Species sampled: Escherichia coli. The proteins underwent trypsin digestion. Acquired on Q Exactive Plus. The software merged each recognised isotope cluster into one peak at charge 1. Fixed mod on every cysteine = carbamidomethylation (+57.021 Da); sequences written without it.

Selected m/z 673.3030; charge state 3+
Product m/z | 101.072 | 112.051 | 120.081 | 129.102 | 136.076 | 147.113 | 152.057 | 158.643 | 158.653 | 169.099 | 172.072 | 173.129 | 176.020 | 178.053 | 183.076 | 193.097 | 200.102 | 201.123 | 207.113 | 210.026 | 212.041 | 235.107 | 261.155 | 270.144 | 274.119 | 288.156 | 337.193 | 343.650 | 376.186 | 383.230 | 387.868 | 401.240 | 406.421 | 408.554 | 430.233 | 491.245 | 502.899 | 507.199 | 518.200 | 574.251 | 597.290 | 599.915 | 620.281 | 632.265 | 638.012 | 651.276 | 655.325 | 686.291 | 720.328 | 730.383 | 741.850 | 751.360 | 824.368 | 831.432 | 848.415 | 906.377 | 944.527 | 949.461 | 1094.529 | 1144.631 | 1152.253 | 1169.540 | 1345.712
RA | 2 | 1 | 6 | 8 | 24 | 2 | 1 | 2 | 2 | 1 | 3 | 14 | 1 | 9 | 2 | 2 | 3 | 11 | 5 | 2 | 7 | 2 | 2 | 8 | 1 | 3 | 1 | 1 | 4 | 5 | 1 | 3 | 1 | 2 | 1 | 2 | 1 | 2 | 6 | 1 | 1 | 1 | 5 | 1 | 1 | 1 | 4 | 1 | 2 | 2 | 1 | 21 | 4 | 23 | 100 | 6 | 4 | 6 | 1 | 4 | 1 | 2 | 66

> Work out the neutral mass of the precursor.
Evaluating 3 × (m/z − 1.00728) gives 2016.887 Da.

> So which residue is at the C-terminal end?
Lysine [K].

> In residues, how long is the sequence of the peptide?
19 residues long.

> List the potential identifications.
* AQGNM(ox)PAYGYTPPYTDGAK [99%]

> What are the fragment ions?
y8 (848.415), imm Y (136.076), y7 (751.360), y2-NH3 (201.123), y1-H2O (129.102), b9 (906.377), b5 (518.200), y9 (949.461), internal-AY-CO (207.113), y15(2+) (824.368), y7(2+) (376.186), b2 (200.102), internal-GN (172.072), y5 (491.245), b2-NH3 (183.076), internal-AY (235.107), imm Q (101.072), y1 (147.113), y11 (1169.540), y14-H2O(2+) (741.850), b7 (686.291), internal-PPYTD (574.251), y10-H2O (1094.529), internal-PA (169.099)

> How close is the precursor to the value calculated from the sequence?
A theoretical m/z of 673.3035 puts the error at -0.8 ppm.

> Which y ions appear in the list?
y1, y5, y7, y8, y9, y11 and y15.

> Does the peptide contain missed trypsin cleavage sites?
Missed cleavages: none.